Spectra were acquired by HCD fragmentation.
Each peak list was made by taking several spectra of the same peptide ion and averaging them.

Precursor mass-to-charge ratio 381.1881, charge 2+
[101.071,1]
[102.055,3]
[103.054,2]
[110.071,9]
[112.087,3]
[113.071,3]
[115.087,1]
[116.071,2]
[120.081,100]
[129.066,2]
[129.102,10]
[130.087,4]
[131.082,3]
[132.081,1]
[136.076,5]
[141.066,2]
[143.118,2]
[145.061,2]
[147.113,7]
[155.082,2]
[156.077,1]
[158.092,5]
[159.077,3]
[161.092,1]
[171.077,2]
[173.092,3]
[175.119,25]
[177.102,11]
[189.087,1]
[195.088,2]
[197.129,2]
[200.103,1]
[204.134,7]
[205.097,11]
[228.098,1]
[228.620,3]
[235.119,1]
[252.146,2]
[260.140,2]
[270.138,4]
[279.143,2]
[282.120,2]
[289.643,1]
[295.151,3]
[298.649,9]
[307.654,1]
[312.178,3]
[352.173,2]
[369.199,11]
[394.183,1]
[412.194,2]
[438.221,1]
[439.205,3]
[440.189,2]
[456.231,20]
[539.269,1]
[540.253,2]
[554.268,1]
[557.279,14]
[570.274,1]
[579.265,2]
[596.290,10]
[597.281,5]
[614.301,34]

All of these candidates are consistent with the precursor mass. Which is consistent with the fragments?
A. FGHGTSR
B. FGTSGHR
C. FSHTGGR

B, i.e. FGTSGHR. b and y ion matches: 6 for A, 10 for B and 3 for C.

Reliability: 99%
Matched peaks:
ion	m/z
H immonium	110.071
R-NH3 immonium	112.087
F immonium	120.081
internal GT-CO	131.082
internal GT-H2O	141.066
internal SG	145.061
y1-NH3	158.092
internal GT	159.077
internal TS-CO	161.092
internal TS-H2O	171.077
y1	175.119
a2	177.102
internal TS	189.087
internal GH	195.088
b2	205.097
y4²⁺	228.620
y5-H2O²⁺	270.138
y5²⁺	279.143
internal SGH	282.120
y2-NH3	295.151
y6-H2O²⁺	298.649
y6²⁺	307.654
y2	312.178
y3-NH3	352.173
y3	369.199
y4-H2O	438.221
y4-NH3	439.205
y4	456.231
y5-H2O	539.269
y5-NH3	540.253
y5	557.279
y6-H2O	596.290
y6	614.301